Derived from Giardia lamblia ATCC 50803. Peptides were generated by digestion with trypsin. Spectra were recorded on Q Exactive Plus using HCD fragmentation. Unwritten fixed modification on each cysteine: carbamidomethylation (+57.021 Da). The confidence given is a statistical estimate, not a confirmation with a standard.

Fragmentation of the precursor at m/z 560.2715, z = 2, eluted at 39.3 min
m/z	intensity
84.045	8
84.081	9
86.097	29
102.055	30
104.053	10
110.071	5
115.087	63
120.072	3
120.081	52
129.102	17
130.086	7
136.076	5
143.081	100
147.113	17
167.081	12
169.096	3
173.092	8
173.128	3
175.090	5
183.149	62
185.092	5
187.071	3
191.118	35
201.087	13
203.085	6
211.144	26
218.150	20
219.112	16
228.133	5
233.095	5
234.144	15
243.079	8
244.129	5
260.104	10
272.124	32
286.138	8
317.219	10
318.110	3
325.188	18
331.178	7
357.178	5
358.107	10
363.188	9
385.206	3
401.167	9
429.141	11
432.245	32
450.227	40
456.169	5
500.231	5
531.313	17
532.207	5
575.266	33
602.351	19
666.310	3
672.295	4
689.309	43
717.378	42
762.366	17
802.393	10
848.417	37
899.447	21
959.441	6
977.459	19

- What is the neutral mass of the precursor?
  1118.528 Da, calculated as (m/z − 1.00728) × 2.

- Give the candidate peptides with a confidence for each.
  AAEMDAVDVAK - 99%

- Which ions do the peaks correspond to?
  147.113: y1, 218.150: y2, 317.219: y3, 432.245: y4, 531.313: y5, 602.351: y6, 717.378: y7, 848.417: y8, 977.459: y9, 143.081: b2, 272.124: b3, 129.102: y1-H2O, 130.086: y1-NH3, 959.441: y9-H2O, 115.087: a2, 244.129: a3, 286.138: int(DAV), 318.110: int(MDA), 385.206: int(AVDV), 401.167: int(DAVD), 84.045: imm. E-H2O, 84.081: imm. K-NH3, 102.055: imm. E, 104.053: imm. M

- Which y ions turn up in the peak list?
  y1, y2, y3, y4, y5, y6, y7, y8 and y9.

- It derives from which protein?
  Kinase, NEK (GL50803_0016824, A8BFX3, Giardia intestinalis), residues 648 to 658.